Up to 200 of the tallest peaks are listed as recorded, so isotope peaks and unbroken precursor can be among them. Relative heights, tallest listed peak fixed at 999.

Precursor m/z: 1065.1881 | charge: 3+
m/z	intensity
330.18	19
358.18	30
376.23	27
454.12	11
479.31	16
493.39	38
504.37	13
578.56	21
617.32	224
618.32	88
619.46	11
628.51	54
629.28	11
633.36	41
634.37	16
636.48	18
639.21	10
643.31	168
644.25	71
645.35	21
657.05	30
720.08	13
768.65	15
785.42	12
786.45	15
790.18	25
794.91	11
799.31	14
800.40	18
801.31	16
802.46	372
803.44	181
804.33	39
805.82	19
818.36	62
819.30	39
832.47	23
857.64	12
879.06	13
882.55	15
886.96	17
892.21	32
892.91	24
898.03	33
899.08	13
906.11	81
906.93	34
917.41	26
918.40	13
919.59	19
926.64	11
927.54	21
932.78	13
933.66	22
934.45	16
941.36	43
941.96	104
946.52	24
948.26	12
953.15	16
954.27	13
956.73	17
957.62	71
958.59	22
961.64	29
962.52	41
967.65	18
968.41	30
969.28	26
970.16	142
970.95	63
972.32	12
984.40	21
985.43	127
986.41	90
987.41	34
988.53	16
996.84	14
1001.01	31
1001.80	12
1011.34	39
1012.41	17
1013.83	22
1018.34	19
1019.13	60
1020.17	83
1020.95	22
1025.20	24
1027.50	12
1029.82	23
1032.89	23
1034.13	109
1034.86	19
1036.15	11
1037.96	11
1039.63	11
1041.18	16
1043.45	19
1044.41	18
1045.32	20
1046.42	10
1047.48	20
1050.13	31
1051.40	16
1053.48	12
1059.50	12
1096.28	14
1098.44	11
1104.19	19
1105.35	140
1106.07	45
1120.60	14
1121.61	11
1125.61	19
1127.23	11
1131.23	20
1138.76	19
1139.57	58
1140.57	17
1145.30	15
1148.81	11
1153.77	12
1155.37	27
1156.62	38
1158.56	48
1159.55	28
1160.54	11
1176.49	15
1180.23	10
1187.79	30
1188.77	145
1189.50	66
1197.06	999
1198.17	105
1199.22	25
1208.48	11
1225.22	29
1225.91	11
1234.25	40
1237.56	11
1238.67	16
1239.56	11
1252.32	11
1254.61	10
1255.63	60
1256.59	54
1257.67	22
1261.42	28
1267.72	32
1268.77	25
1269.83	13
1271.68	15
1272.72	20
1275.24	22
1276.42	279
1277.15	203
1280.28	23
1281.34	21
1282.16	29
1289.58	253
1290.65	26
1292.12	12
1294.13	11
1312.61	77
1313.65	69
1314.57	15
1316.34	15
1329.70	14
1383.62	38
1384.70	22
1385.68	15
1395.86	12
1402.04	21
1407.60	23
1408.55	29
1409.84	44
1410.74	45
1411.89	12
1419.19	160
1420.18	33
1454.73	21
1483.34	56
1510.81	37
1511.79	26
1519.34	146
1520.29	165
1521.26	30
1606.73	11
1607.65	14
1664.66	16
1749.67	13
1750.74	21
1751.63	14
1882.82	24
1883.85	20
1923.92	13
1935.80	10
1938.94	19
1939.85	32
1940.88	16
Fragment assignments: 376.23 -> y1 +K[+229.1629]; 617.32 -> y4 +P[+15.9949]GA; 802.46 -> y6 +GQ; 917.41 -> y7 +D; 1158.56 -> y10 +P[+15.9949]GA; 1255.63 -> y11 +P; 1312.61 -> y12 +G; 1383.62 -> y13 +A; 1020.17 -> y20²⁺; 1105.35 -> y22²⁺ +P[+15.9949]G; 1276.42 -> y25²⁺ +RGE; 643.31 -> b5; 985.43 -> b8 +RGE; 832.47 -> b16²⁺; 906.11 -> b17²⁺ +F; 941.36 -> b18²⁺ +A; 970.16 -> b19²⁺ +G; 1289.58 -> b26²⁺; 968.41 -> b8-NH3; 618.32 -> y4 isotope; 644.25 -> b5 isotope; 803.44 -> y6 isotope; 918.40 -> y7 isotope; 986.41 -> b8 isotope; 1159.55 -> y10 isotope; 1256.59 -> y11 isotope; 1313.65 -> y12 isotope; 1384.70 -> y13 isotope
First choice: [+229.1629]-GAP[+15.9949]GDRGEP[+15.9949]GP[+15.9949]P[+15.9949]GPAGFAGPP[+15.9949]GADGQP[+15.9949]GAK[+229.1629]
Certainty: uncertain
Other possibilities: [+229.1629]-GAP[+15.9949]GDRGEP[+15.9949]GPP[+15.9949]GP[+15.9949]AGFAGPP[+15.9949]GADGQP[+15.9949]GAK[+229.1629] [outside chance]
Measured neutral mass: 3192.542 Da

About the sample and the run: This one is from Homo sapiens. enzyme=trypsin. Fragmentation: CID; instrument: Orbitrap Fusion. Fragment tolerance: 0.5 m/z.